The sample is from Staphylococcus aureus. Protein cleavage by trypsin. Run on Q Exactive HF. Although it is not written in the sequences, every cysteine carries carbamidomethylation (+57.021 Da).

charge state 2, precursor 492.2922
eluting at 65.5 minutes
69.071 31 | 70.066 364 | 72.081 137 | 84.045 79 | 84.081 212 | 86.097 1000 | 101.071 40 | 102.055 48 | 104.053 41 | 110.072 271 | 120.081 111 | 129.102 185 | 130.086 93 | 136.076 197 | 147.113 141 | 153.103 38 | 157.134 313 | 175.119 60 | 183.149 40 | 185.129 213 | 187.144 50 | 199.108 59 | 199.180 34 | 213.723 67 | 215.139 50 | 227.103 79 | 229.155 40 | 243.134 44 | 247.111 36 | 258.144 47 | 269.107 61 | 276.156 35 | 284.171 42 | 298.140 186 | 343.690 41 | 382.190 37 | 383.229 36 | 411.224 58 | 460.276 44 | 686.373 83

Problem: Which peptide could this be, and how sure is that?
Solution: AIIPEAIEK
Match confidence: 0.99

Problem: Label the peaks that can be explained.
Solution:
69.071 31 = unassigned | 70.066 364 = immonium P | 72.081 137 = unassigned | 84.045 79 = immonium E-H2O | 84.081 212 = immonium K-NH3 | 86.097 1000 = immonium L/I | 101.071 40 = unassigned | 102.055 48 = immonium E | 104.053 41 = unassigned | 110.072 271 = unassigned | 120.081 111 = unassigned | 129.102 185 = y1-H2O | 130.086 93 = y1-NH3 | 136.076 197 = unassigned | 147.113 141 = y1 | 153.103 38 = unassigned | 157.134 313 = a2 | 175.119 60 = unassigned | 183.149 40 = unassigned | 185.129 213 = b2 | 187.144 50 = unassigned | 199.108 59 = PE-CO internal | 199.180 34 = unassigned | 213.723 67 = unassigned | 215.139 50 = IE-CO internal | 227.103 79 = PE internal | 229.155 40 = unassigned | 243.134 44 = IE internal | 247.111 36 = unassigned | 258.144 47 = y2-H2O | 269.107 61 = unassigned | 276.156 35 = y2 | 284.171 42 = unassigned | 298.140 186 = PEA internal | 343.690 41 = y6++ | 382.190 37 = unassigned | 383.229 36 = unassigned | 411.224 58 = IPEA internal | 460.276 44 = y4 | 686.373 83 = y6

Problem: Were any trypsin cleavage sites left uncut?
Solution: Missed cleavages: none.

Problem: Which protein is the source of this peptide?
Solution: Arginine--tRNA ligase (argS, Q932F6), residues 100 to 108.